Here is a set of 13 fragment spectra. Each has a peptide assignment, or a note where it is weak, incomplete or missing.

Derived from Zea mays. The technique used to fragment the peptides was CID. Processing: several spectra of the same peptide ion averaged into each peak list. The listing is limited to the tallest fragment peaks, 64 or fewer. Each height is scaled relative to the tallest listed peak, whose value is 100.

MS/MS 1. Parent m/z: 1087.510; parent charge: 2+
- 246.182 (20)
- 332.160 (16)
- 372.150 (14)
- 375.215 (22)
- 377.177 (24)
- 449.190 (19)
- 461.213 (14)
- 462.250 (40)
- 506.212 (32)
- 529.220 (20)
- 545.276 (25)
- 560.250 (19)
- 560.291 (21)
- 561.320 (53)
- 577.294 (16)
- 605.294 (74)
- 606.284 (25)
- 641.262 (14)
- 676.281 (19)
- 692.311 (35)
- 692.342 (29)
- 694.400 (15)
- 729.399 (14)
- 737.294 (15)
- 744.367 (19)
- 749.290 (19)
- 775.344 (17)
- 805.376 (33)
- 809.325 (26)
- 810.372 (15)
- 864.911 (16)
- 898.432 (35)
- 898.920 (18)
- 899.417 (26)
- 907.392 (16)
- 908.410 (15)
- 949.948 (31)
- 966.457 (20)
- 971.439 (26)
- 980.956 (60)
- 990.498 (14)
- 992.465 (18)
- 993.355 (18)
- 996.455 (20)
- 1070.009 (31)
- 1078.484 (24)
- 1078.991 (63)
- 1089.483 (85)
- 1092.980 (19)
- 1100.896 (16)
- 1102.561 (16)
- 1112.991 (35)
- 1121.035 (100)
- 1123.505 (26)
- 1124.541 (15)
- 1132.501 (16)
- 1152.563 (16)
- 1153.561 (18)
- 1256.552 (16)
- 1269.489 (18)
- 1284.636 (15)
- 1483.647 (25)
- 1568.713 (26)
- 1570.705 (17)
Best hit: VNYAGVSTN(+0.98)N(+0.98)YALDEVSEVK
ID confidence: 50%
Alternatives: VN(+0.98)YAGVSTNN(+0.98)YALDEVSEVK, probability 30%; VN(+0.98)YAGVSTN(+0.98)NYALDEVSEVK, probability 15%
Marked peaks, taking the likeliest candidate:
m/z 246.182: y(2)
m/z 375.215: y(3)
m/z 377.177: b(3)
m/z 462.250: y(4)
m/z 561.320: y(5)
m/z 775.344: b(8)-17
m/z 805.376: y(7)
m/z 899.417: y(17)(2+)
m/z 907.392: b(9)
m/z 908.410: b(9) iso1
m/z 980.956: y(18)(2+)
m/z 1078.484: precursor-18(2+)
m/z 1078.991: precursor-17(2+)
m/z 1152.563: y(10)
m/z 1153.561: y(10) iso1
m/z 1256.552: b(12)
m/z 1483.647: y(13)
m/z 1570.705: y(14)

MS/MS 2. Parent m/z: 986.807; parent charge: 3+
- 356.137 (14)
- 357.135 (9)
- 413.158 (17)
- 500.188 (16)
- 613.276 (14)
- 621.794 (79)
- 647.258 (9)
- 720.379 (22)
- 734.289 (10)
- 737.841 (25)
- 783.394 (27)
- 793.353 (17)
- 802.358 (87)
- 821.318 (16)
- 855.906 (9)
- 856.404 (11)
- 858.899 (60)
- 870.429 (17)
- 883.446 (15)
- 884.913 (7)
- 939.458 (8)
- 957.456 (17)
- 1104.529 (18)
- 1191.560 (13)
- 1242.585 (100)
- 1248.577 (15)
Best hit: VPLEAC(+57.02)LSSFSGPEEIPDFYSTALNSK
ID confidence: 85%
Theoretical neutral mass: 2957.4005 Da; Bond coverage: 9 of 26
Marked peaks:
m/z 356.137: int PEE
m/z 413.158: int GPEE
m/z 613.276: y(11)-17(2+)
m/z 621.794: y(11)(2+)
m/z 720.379: y(7)
m/z 783.394: b(7)
m/z 855.906: y(15)(2+)
m/z 856.404: y(15)(2+) iso1
m/z 870.429: b(8)
m/z 883.446: y(8)
m/z 939.458: b(9)-18
m/z 957.456: b(9)
m/z 1104.529: b(10)
m/z 1191.560: b(11)
m/z 1242.585: y(11)
m/z 1248.577: b(12)

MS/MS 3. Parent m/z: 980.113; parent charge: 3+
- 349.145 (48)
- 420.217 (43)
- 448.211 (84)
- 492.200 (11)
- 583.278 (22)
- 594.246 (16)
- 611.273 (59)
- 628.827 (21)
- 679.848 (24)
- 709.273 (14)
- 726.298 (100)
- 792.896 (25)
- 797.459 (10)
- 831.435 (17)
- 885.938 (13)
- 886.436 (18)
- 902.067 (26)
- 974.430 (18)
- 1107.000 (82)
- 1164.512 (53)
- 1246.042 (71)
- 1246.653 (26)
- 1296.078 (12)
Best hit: YANVYDPDDDWPEPAEYTHMLGVLK
ID confidence: 90%
Theoretical neutral mass: 2937.3167 Da; Bond coverage: 9 of 24
Marked peaks:
m/z 349.145: b(3)
m/z 420.217: a(4)
m/z 448.211: b(4)
m/z 492.200: int NVYD
m/z 583.278: a(5)
m/z 594.246: b(5)-17
m/z 611.273: b(5)
m/z 679.848: y(12)(2+)
m/z 709.273: b(6)-17
m/z 726.298: b(6)
m/z 792.896: y(14)(2+)
m/z 797.459: y(7)
m/z 885.938: y(15)(2+)
m/z 886.436: y(15)(2+) iso1
m/z 902.067: y(23)(3+)
m/z 974.430: precursor-17(3+)
m/z 1107.000: y(19)(2+)
m/z 1164.512: y(20)(2+)
m/z 1246.042: y(21)(2+)

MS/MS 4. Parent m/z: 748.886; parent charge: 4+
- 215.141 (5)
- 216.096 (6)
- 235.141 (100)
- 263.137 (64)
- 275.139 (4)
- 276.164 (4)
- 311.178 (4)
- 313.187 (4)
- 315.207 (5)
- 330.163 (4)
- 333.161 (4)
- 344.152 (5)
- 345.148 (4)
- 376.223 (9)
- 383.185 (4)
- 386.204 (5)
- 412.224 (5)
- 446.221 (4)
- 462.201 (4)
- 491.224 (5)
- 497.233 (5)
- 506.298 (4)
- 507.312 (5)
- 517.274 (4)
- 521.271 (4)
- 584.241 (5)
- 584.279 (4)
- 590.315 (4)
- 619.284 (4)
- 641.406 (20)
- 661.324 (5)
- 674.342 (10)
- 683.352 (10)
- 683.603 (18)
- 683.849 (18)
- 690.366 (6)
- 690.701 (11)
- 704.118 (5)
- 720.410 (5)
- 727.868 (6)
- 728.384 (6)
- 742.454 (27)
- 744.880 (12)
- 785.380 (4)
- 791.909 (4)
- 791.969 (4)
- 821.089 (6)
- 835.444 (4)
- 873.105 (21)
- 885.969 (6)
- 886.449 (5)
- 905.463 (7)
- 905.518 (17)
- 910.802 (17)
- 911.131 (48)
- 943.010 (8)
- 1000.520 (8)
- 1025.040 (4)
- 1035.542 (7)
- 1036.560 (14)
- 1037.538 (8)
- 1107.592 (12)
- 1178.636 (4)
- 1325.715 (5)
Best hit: YVLGTNQFADLTSKEFAAMYTGLRKPA
ID confidence: 99%
Theoretical neutral mass: 2991.5164 Da; Bond coverage: 15 of 26
Marked peaks:
m/z 215.141: int LT
m/z 216.096: int TN
m/z 235.141: a(2)
m/z 263.137: b(2)
m/z 315.207: y(3)
m/z 330.163: int DLT
m/z 344.152: int TNQ
m/z 376.223: b(3)
m/z 386.204: int LGTN
m/z 446.221: int TSKE
m/z 462.201: int QFAD
m/z 491.224: int TNQF
m/z 641.406: y(6)
m/z 683.352: y(25)(4+)
m/z 683.603: y(25)(4+) iso1
m/z 683.849: y(25)(4+) iso2
m/z 690.701: y(19)(3+)
m/z 727.868: y(13)(2+)
m/z 742.454: y(7)
m/z 791.909: y(14)(2+)
m/z 835.444: y(15)(2+)
m/z 873.105: y(24)(3+)
m/z 885.969: y(16)(2+)
m/z 905.463: b(8)-18
m/z 905.518: y(8)
m/z 910.802: y(25)(3+)
m/z 911.131: y(25)(3+) iso1
m/z 1035.542: y(19)(2+)
m/z 1036.560: y(9)
m/z 1107.592: y(10)
m/z 1178.636: y(11)
m/z 1325.715: y(12)

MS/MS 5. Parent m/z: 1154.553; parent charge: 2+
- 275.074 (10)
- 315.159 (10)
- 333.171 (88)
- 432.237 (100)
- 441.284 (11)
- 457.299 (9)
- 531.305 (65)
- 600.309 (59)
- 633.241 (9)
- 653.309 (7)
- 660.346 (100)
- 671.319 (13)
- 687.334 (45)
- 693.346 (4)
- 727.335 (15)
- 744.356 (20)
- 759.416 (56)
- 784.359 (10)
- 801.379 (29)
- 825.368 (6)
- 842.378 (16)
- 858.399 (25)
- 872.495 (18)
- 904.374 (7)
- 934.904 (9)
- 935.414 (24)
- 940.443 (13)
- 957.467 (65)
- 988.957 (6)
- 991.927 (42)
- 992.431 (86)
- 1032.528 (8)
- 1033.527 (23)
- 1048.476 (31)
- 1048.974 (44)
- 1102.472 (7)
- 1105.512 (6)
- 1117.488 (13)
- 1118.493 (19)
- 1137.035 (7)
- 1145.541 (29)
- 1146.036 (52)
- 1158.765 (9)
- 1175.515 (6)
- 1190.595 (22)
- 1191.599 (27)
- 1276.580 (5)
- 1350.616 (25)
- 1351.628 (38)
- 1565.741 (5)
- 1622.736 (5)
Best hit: VLLN(+0.98)C(+57.02)SGGGVC(+57.02)GTC(+57.02)IVEVVEGK
ID confidence: 99%
Theoretical neutral mass: 2307.0909 Da; Bond coverage: 12 of 21
Marked peaks:
m/z 315.159: y(3)-18
m/z 333.171: y(3)
m/z 432.237: y(4)
m/z 531.305: y(5)
m/z 660.346: y(6)
m/z 671.319: b(6)-17
m/z 727.335: b(7)-18
m/z 759.416: y(7)
m/z 784.359: b(8)-18
m/z 842.378: b(9)-17
m/z 872.495: y(8)
m/z 940.443: b(10)-18
m/z 991.927: y(19)(2+)
m/z 992.431: y(19)(2+) iso1
m/z 1032.528: y(9)
m/z 1048.476: y(20)(2+)
m/z 1048.974: y(20)(2+) iso1
m/z 1118.493: b(11)
m/z 1145.541: precursor-18(2+)
m/z 1146.036: precursor-17(2+)
m/z 1175.515: b(12)
m/z 1190.595: y(11)
m/z 1191.599: y(11) iso1
m/z 1276.580: b(13)
m/z 1350.616: y(12)
m/z 1351.628: y(12) iso1

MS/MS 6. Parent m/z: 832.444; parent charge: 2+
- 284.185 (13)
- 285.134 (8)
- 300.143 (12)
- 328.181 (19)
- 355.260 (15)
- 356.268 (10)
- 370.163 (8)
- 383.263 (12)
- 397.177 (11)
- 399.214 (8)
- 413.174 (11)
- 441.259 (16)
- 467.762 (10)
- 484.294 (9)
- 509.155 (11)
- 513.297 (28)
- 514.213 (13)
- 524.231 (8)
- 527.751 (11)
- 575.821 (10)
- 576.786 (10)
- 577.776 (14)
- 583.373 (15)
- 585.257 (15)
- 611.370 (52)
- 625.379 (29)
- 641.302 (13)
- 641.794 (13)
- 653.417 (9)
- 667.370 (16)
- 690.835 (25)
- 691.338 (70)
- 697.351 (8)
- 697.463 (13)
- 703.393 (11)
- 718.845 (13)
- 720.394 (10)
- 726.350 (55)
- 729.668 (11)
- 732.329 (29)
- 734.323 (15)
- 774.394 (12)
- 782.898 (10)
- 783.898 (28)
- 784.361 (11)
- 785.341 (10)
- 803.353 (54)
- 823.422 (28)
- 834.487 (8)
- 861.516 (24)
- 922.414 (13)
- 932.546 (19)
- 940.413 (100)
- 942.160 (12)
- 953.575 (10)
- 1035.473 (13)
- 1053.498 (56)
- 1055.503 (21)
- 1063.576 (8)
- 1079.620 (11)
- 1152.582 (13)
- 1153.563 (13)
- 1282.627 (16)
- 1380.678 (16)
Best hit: VLAVEVLHAFATEGAH
ID confidence: 99%
Theoretical neutral mass: 1662.8730 Da; Bond coverage: 12 of 15
Marked peaks:
m/z 284.185: b(3)
m/z 328.181: int VEV
m/z 383.263: b(4)
m/z 399.214: int AVEV
m/z 413.174: y(4)
m/z 441.259: int VEVL
m/z 514.213: y(5)
m/z 575.821: b(11)(2+)
m/z 576.786: y(11)(2+)
m/z 583.373: a(6)
m/z 585.257: y(6)
m/z 611.370: b(6)
m/z 641.302: y(12)(2+)
m/z 641.794: y(12)(2+) iso1
m/z 690.835: y(13)(2+)
m/z 726.350: y(14)(2+)
m/z 732.329: y(7)
m/z 782.898: y(15)(2+)
m/z 785.341: y(8)-18
m/z 803.353: y(8)
m/z 823.422: precursor-18(2+)
m/z 861.516: b(8)
m/z 922.414: y(9)-18
m/z 932.546: b(9)
m/z 940.413: y(9)
m/z 1035.473: y(10)-18
m/z 1053.498: y(10)
m/z 1079.620: b(10)
m/z 1152.582: y(11)
m/z 1380.678: y(13)

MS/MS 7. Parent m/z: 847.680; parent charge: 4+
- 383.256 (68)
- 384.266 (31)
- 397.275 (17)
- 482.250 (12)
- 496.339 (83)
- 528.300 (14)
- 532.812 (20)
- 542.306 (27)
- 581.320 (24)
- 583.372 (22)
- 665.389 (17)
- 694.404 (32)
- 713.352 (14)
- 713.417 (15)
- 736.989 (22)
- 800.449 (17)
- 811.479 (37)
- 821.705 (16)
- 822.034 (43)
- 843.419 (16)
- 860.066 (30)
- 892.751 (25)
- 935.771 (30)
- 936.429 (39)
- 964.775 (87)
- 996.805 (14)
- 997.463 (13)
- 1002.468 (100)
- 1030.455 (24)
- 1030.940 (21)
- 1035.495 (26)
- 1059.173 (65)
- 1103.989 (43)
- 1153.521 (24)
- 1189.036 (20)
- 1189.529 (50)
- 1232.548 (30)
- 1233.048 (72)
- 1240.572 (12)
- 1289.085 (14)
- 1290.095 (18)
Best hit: VLAVLSEVLSAVFC(+57.02)EVMN(+0.98)GKPEYTDHLTHK
ID confidence: 90%
Theoretical neutral mass: 3386.6891 Da; Bond coverage: 14 of 29
Marked peaks:
m/z 383.256: b(4)
m/z 384.266: b(4) iso1
m/z 397.275: int LAVL
m/z 496.339: b(5)
m/z 583.372: b(6)
m/z 694.404: b(7)-18
m/z 713.352: y(12)(2+)
m/z 811.479: b(8)
m/z 822.034: y(21)(3+)
m/z 843.419: precursor-17(4+)
m/z 892.751: y(23)(3+)
m/z 935.771: y(24)(3+)
m/z 964.775: y(25)(3+)
m/z 997.463: y(8)-17
m/z 1002.468: y(26)(3+)
m/z 1030.455: y(17)(2+)
m/z 1030.940: y(17)(2+) iso1
m/z 1035.495: b(28)(3+)
m/z 1059.173: y(28)(3+)
m/z 1103.989: y(18)(2+)
m/z 1153.521: y(19)(2+)
m/z 1189.036: y(20)(2+)
m/z 1189.529: y(20)(2+) iso1
m/z 1232.548: y(21)(2+)
m/z 1233.048: y(21)(2+) iso1
m/z 1240.572: y(10)
m/z 1289.085: y(22)(2+)

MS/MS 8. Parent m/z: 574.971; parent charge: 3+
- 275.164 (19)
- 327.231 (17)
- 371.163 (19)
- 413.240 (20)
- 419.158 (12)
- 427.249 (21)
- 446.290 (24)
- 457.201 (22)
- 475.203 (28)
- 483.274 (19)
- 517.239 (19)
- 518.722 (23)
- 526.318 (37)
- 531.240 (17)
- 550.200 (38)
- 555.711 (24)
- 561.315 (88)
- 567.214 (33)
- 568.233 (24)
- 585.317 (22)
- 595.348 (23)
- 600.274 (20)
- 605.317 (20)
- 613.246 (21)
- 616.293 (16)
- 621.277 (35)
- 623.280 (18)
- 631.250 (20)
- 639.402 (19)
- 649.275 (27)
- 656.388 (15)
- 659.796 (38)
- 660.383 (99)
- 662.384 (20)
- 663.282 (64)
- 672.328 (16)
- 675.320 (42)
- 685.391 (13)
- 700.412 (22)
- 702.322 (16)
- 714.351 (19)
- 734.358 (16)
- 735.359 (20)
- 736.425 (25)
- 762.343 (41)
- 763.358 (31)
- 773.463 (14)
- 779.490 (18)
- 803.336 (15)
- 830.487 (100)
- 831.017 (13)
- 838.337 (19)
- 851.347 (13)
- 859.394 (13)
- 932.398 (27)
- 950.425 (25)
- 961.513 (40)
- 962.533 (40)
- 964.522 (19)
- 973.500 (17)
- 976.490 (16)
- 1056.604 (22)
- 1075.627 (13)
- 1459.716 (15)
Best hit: VSGFEEIMGLVDSIVK
ID confidence: 90%
Theoretical neutral mass: 1721.8910 Da; Bond coverage: 7 of 15
Marked peaks:
m/z 446.290: y(4)
m/z 561.315: y(5)
m/z 621.277: a(6)
m/z 649.275: b(6)
m/z 660.383: y(6)
m/z 734.358: a(7)
m/z 762.343: b(7)
m/z 763.358: b(7) iso1
m/z 773.463: y(7)
m/z 830.487: y(8)
m/z 932.398: b(9)-18
m/z 950.425: b(9)
m/z 961.513: y(9)
m/z 1056.604: y(10)-18

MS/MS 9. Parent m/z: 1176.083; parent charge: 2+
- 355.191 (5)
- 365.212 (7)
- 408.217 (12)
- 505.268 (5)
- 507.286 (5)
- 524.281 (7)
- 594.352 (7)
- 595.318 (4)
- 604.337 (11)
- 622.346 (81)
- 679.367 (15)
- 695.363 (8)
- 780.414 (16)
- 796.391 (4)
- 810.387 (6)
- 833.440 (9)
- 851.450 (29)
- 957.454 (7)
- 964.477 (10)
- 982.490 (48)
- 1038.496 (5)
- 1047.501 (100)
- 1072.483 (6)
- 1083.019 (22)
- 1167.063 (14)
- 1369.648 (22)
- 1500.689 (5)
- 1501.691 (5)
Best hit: VSAPPAVGTAMPSLDFDTSVFNK
ID confidence: 99%
Theoretical neutral mass: 2350.1515 Da; Bond coverage: 14 of 22
Marked peaks:
m/z 355.191: b(4)
m/z 365.212: int PPAV
m/z 408.217: y(3)
m/z 505.268: b(6)-18
m/z 507.286: y(4)
m/z 594.352: a(7)
m/z 604.337: b(7)-18
m/z 622.346: b(7)
m/z 679.367: b(8)
m/z 695.363: y(6)
m/z 780.414: b(9)
m/z 810.387: y(7)
m/z 833.440: b(10)-18
m/z 851.450: b(10)
m/z 957.454: y(8)
m/z 964.477: b(11)-18
m/z 982.490: b(11)
m/z 1038.496: y(20)-18(2+)
m/z 1047.501: y(20)(2+)
m/z 1072.483: y(9)
m/z 1083.019: y(21)(2+)
m/z 1167.063: precursor-18(2+)
m/z 1369.648: y(12)
m/z 1500.689: y(13)
m/z 1501.691: y(13) iso1

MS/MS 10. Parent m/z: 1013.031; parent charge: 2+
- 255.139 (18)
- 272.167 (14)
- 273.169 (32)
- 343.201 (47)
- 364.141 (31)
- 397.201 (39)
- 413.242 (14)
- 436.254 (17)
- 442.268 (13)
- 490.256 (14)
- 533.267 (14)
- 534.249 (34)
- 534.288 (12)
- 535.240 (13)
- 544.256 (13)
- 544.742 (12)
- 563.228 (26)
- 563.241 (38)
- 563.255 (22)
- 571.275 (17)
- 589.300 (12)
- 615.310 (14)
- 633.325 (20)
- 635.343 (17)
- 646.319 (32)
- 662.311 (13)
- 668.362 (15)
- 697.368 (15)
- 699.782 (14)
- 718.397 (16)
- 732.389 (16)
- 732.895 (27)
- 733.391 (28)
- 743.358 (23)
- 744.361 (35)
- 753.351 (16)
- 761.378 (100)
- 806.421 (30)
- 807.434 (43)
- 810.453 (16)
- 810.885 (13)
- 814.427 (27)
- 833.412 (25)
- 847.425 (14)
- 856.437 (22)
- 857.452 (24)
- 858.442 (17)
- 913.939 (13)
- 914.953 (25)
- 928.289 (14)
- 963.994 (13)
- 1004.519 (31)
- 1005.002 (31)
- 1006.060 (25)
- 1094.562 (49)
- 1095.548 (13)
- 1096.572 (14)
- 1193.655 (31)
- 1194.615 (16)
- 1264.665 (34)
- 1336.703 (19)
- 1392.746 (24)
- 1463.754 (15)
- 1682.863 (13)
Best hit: VVDTFAGAAVTWEHVVAPR
ID confidence: 99%
Theoretical neutral mass: 2024.0480 Da; Bond coverage: 12 of 18
Marked peaks:
m/z 255.139: y(2)-17
m/z 272.167: y(2)
m/z 343.201: y(3)
m/z 364.141: int DTF
m/z 397.201: b(4)-18
m/z 442.268: y(4)
m/z 544.256: b(5)-18
m/z 615.310: b(6)-18
m/z 633.325: b(6)
m/z 668.362: y(12)(2+)
m/z 732.389: y(14)(2+)
m/z 732.895: y(14)(2+) iso1
m/z 733.391: y(14)(2+) iso2
m/z 743.358: b(8)-18
m/z 761.378: b(8)
m/z 807.434: y(7)
m/z 814.427: b(9)-18
m/z 847.425: y(16)-18(2+)
m/z 856.437: y(16)(2+)
m/z 913.939: y(17)(2+)
m/z 1004.519: precursor-17(2+)
m/z 1094.562: y(9)
m/z 1095.548: y(9) iso1
m/z 1193.655: y(10)
m/z 1264.665: y(11)
m/z 1392.746: y(13)
m/z 1463.754: y(14)
m/z 1682.863: b(16)

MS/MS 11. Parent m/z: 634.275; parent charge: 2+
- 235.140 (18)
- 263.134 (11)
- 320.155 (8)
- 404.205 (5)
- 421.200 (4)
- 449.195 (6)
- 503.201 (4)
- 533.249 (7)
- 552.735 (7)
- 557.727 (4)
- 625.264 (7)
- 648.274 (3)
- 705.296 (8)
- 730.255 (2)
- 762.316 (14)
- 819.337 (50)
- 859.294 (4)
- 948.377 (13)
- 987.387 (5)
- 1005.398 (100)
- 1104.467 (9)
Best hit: YVGEGGGDEGAEK
ID confidence: 99%
Theoretical neutral mass: 1266.5364 Da; Bond coverage: 9 of 12
Marked peaks:
m/z 235.140: a(2)
m/z 263.134: b(2)
m/z 320.155: b(3)
m/z 404.205: y(4)
m/z 421.200: a(4)
m/z 449.195: b(4)
m/z 503.201: y(11)(2+)
m/z 533.249: y(5)
m/z 552.735: y(12)(2+)
m/z 625.264: precursor-18(2+)
m/z 648.274: y(6)
m/z 705.296: y(7)
m/z 762.316: y(8)
m/z 819.337: y(9)
m/z 948.377: y(10)
m/z 987.387: y(11)-18
m/z 1005.398: y(11)
m/z 1104.467: y(12)

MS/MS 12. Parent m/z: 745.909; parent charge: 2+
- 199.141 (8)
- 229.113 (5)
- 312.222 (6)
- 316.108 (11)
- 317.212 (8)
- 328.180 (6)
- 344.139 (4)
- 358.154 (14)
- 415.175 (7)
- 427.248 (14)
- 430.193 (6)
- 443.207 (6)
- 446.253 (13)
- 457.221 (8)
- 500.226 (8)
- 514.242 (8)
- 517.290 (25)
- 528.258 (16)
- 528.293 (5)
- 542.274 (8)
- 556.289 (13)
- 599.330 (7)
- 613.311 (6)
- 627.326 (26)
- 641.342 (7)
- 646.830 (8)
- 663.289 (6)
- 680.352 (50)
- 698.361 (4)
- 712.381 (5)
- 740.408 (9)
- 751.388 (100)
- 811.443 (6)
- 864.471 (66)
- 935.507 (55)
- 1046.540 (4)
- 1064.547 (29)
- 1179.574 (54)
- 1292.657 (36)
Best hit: VVIDEAIAYAEGLK
ID confidence: 99%
Theoretical neutral mass: 1489.8028 Da; Bond coverage: 10 of 13
Marked peaks:
m/z 199.141: b(2)
m/z 229.113: int ID
m/z 312.222: b(3)
m/z 316.108: int DEA
m/z 317.212: y(3)
m/z 328.180: int VID
m/z 358.154: int IDE
m/z 427.248: b(4)
m/z 446.253: y(4)
m/z 457.221: int VIDE
m/z 517.290: y(5)
m/z 528.293: a(5)
m/z 556.289: b(5)
m/z 599.330: a(6)
m/z 627.326: b(6)
m/z 646.830: y(12)(2+)
m/z 680.352: y(6)
m/z 740.408: b(7)
m/z 751.388: y(7)
m/z 811.443: b(8)
m/z 864.471: y(8)
m/z 935.507: y(9)
m/z 1046.540: y(10)-18
m/z 1064.547: y(10)
m/z 1179.574: y(11)
m/z 1292.657: y(12)

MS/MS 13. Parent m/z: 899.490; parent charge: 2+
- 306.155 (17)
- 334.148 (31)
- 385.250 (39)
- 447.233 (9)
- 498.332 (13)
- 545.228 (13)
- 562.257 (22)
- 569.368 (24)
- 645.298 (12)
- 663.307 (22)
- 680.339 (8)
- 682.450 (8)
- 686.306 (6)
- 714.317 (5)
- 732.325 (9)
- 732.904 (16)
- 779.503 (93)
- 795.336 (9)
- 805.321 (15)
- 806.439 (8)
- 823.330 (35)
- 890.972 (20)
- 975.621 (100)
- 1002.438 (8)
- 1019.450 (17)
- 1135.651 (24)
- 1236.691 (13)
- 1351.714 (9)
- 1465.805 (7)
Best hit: WFLDTC(+57.02)PVPIALPLR
ID confidence: 99%
Theoretical neutral mass: 1796.9647 Da; Bond coverage: 11 of 14
Marked peaks:
m/z 306.155: a(2)
m/z 334.148: b(2)
m/z 385.250: y(3)
m/z 447.233: b(3)
m/z 498.332: y(4)
m/z 562.257: b(4)
m/z 569.368: y(5)
m/z 645.298: b(5)-18
m/z 663.307: b(5)
m/z 682.450: y(6)
m/z 732.904: y(13)(2+)
m/z 779.503: y(7)
m/z 795.336: a(6)
m/z 805.321: b(6)-18
m/z 806.439: y(14)(2+)
m/z 823.330: b(6)
m/z 975.621: y(9)
m/z 1019.450: b(8)
m/z 1135.651: y(10)
m/z 1236.691: y(11)
m/z 1351.714: y(12)